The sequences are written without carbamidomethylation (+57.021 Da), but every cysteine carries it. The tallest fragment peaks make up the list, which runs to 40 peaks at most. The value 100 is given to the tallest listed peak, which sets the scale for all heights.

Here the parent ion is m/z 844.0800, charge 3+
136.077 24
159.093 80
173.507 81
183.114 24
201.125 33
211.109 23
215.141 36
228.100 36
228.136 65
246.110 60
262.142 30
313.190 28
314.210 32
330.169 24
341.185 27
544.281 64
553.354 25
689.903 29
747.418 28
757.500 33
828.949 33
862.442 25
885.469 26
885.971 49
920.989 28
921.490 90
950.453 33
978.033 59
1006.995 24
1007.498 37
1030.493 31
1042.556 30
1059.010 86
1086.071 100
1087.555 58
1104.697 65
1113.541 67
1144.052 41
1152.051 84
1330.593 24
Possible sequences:
* INWGNFDRPDDLPQQMDILDK, 90%
Mass error: +8.8 ppm | Matched intensity: 32% | Bonds covered: 7 of 20 | Measured neutral mass: 2529.218 Da | Residues whose order the peaks leave open: I1-N2, N5-D11, P13-Q14, Q15-L19, D20-K21
Fragment assignments: 159.09 imm(W), 211.11 b2-17, 228.14 b2, 262.14 y2, 544.28 y9^2+, 862.44 y7, 1030.49 y17^2+, 1059.01 y18^2+, 1087.56 y9, 1152.05 y19^2+, 1330.59 b11

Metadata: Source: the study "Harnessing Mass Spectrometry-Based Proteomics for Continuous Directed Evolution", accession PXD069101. The sample was taken from Saccharomyces cerevisiae. Freeze-dried yeast cells lysed in SDS buffer with heat and sonication, SP3 trypsin digestion; nanoflow C18 reversed-phase LC (26 min gradient) on Orbitrap Fusion, DDA, label-free (MaxQuant LFQ). The sample: method: nano C18 LC, Orbitrap Fusion DDA, label-free. Digest: trypsin. Fragmented by HCD.